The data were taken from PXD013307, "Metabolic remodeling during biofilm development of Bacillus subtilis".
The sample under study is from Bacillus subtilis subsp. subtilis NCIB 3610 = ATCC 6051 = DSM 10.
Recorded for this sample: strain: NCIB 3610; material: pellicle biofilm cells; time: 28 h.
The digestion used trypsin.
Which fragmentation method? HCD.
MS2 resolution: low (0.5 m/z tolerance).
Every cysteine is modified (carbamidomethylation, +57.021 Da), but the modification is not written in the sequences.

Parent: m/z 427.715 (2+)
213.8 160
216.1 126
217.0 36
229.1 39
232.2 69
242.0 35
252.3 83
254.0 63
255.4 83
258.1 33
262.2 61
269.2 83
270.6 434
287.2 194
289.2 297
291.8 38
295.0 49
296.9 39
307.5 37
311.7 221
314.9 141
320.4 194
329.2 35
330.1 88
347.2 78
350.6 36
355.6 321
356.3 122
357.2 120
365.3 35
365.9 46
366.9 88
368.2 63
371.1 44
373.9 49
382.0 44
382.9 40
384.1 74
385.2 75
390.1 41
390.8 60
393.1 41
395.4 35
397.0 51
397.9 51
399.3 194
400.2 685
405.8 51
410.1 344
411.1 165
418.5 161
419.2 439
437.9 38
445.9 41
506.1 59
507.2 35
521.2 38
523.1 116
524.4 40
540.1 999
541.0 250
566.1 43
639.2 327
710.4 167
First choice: GSAVNHGGR, very strong, 99%
PTMs: none | Backbone bonds with an ion: 7 of 8 | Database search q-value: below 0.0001 | Observed mass: 853.415 Da
Annotated peaks: y4 2+ = 213.8, b3 = 216.1, y2 = 232.2, y5 2+ = 270.6, y3 = 289.2, y6 2+ = 320.4, y7 2+ = 355.6, y8 2+ = 399.3, y5 = 540.1, y5 iso1 = 541.0, b6 = 566.1, y6 = 639.2, y7 = 710.4